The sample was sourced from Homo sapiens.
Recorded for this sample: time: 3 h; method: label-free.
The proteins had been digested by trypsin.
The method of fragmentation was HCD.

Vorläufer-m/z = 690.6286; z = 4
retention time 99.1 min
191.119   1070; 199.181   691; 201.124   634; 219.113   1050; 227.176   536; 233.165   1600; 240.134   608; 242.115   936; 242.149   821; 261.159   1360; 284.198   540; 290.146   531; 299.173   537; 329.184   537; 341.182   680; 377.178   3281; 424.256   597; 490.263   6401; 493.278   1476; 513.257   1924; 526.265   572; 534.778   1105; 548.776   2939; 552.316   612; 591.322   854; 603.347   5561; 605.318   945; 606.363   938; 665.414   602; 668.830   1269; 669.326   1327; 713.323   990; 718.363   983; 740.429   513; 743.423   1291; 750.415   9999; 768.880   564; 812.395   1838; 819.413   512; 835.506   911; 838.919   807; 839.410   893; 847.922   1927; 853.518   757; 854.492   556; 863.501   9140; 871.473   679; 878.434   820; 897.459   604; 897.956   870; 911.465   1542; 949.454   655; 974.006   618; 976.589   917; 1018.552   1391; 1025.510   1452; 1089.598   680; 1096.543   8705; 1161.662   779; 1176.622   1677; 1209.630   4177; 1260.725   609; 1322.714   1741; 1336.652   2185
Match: GALGSIALLGLVGTTVC[Carbamidomethyl]SAFQHLGW[Trp->Kynurenin]VK - fairly confident, 85% or other - doubtful, 15%
Modified residues: carbamidomethylation on C17 and oxidation to kynurenine on W25
Elemental formula: C125H203N33O35S
Precursor mass error: +0.5 ppm
Bond coverage: 14 of 26
Protein: Glutathione S-transferase 3, mitochondrial (MGST3, O14880)
Protein positions: 115-141
Taxon: Homo sapiens
Measured neutral mass: 2758.485 Da
Peaks accounted for:
493.278: y4
606.363: y5
743.423: y6
1018.552: y8
1089.598: y9
1176.622: y10
1336.652: y11
668.830: y11(2+)
718.363: y12(2+)
819.413: y14(2+)
847.922: y15(2+)
897.459: y16(2+)
242.149: b3
299.173: b4
853.518: b10
838.919: y15-H2O(2+)
839.410: y15-NH3(2+)
974.006: y18-NH3(2+)
552.316: b7-H2O
835.506: b10-H2O
284.198: internal LLG
329.184: internal ALGS
669.326: y11(2+) 13C
897.956: y16(2+) 13C